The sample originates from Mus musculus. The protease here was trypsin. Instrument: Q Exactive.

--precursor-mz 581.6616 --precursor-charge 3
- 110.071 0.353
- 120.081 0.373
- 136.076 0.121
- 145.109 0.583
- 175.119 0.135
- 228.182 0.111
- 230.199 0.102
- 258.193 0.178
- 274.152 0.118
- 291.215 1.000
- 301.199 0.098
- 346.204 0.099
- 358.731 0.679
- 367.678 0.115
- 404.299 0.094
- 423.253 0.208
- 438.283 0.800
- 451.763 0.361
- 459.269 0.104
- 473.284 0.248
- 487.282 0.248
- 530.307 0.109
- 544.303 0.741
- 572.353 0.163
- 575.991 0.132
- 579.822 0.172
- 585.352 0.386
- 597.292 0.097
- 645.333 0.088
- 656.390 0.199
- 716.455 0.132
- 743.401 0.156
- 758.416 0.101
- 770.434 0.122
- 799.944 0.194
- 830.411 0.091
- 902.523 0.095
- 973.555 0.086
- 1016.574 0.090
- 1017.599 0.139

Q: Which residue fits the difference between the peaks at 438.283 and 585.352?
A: That is a gap of 147.069, so it matches phenylalanine (F) (residue mass 147.068).

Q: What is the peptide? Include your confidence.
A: {"[iTRAQ4plex]-IAK[iTRAQ4plex]DEGANAFFK[iTRAQ4plex]": "99%"}

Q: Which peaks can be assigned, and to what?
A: 291.215 (y1+) | 438.283 (y2+) | 544.303 (b8++) | 358.731 (b4++) | 145.109 (whole tag) | 585.352 (y3+) | 120.081 (Imm-F) | 451.763 (b6++) | 487.282 (b7++) | 423.253 (b5++) | 656.390 (y4+) | 258.193 (b1+) | 579.822 (b9++) | 743.401 (y11++) | 716.455 (b4+) | 575.991 (precursor-NH3+++) | 770.434 (y5+) | 459.269 (int AK[iTRAQ4plex]D) | 230.199 (a1+) | 902.523 (b6+) | 973.555 (b7+)

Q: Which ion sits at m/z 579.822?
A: m/z 579.822 is labelled b9++, which refers to the first 9 residues (IAKDEGANA), charge 2+.

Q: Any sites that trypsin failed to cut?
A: 1: after K3.

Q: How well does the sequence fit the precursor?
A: The error is -5.7 ppm relative to the theoretical m/z of 581.6649.

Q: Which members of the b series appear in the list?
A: b1, b4, b5, b6, b7, b8 and b9.